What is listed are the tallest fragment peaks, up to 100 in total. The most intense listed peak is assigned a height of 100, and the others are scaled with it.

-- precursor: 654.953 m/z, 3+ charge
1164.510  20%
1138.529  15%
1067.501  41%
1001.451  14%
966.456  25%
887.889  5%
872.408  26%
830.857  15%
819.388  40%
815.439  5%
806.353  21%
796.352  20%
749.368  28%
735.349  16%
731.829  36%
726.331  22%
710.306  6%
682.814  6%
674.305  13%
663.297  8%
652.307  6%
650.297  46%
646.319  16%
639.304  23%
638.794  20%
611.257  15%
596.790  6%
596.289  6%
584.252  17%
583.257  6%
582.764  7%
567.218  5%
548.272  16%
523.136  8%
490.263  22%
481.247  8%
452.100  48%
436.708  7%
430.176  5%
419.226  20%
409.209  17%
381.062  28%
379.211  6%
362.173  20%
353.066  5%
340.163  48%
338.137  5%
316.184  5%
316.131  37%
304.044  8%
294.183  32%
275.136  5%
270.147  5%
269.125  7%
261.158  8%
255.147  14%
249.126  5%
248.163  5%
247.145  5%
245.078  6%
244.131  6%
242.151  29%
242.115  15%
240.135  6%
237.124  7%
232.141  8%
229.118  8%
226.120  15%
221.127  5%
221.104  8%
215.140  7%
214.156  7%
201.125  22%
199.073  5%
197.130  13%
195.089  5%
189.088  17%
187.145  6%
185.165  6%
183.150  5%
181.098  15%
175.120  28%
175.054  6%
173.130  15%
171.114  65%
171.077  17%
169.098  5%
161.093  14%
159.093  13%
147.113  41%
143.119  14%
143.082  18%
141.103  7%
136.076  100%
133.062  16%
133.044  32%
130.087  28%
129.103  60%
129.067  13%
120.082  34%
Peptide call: STYC[Carbamidomethyl]SSLYEHC[Carbamidomethyl]ETIGR
Confidence: 0.99
Mods: carbamidomethylation on C4 and carbamidomethylation on C11 | Elemental formula: C81H123N23O30S2 | Explained intensity: 24% | Backbone bonds with an ion: 11 of 15 | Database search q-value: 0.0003
Peak labels: 133.04 = immonium C(cam); 136.08 = immonium Y; 161.09 = a2; 171.08 = b2-H2O; 175.12 = y1; 189.09 = b2; 232.14 = y2; 430.18 = internal YEH; 436.71 = y7^2; 582.76 = y9^2; 639.30 = y10^2; 674.31 = y11-NH3^2; 682.81 = y11^2; 726.33 = y12^2; 735.35 = y6; 806.35 = y13^2; 872.41 = y7; 887.89 = y14^2; 1001.45 = y8; 1164.51 = y9

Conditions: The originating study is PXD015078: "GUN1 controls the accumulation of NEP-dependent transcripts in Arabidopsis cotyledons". The sample was obtained from Arabidopsis thaliana. Digestion enzyme: trypsin. Instrument of acquisition: Q Exactive.